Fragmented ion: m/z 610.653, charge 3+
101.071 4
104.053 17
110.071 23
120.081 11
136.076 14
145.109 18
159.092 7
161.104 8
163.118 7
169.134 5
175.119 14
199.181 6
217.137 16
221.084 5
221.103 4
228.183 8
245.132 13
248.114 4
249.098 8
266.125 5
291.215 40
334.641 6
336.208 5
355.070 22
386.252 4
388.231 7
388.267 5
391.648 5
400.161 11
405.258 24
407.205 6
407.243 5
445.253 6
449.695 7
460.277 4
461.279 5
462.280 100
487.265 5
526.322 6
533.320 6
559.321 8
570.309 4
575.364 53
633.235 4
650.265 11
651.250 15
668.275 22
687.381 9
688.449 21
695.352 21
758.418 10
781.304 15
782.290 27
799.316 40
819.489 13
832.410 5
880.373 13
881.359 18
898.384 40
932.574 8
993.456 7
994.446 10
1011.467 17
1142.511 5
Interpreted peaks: y1 +K(+144.10) at 291.215; y2 +N at 405.258; y3 +G at 462.280; y4 +I at 575.364; y5 +L at 688.449; y6 +M at 819.489; y7 +I at 932.574; b2 +QH at 266.125; b6 at 668.275; b6(2+) at 334.641; b7 +M at 799.316; b7(2+) at 400.161; b8 +V at 898.384; b8(2+) at 449.695; b9 +I at 1011.467; b10 +M at 1142.511; y2-17 at 388.231; y3-17 at 445.253; b2-18 at 248.114; b2-17 at 249.098; b6-18 at 650.265; b6-17 at 651.250; b7-18 at 781.304; b7-17 at 782.290; b7-17(2+) at 391.648; b8-18 at 880.373; b8-17 at 881.359; b9-18 at 993.456; b9-17 at 994.446; a1 at 101.071; internal IM-28 at 217.137; internal IM at 245.132; immonium M at 104.053; immonium H at 110.071; whole tag at 145.109
Suggested sequence: QHSNSNMVIMLIGNK(+144.10) (99%)
Mods: an iTRAQ 4-plex tag on K15
Chemical formula: C74[13C]3H132N23[15N]O23S2
Monoisotopic mass: 1828.9410 Da
Backbone bonds with an ion: 10 of 14
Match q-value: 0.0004
Organism: Mus musculus

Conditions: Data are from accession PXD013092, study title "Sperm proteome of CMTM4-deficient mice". The sample derives from Mus musculus. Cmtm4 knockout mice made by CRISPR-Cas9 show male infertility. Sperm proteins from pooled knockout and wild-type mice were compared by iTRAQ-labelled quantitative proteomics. Sample details: material: sperm; itraq mix: Cmtm4 knockout and wild type. Protease: trypsin. The spectra were recorded on Q Exactive.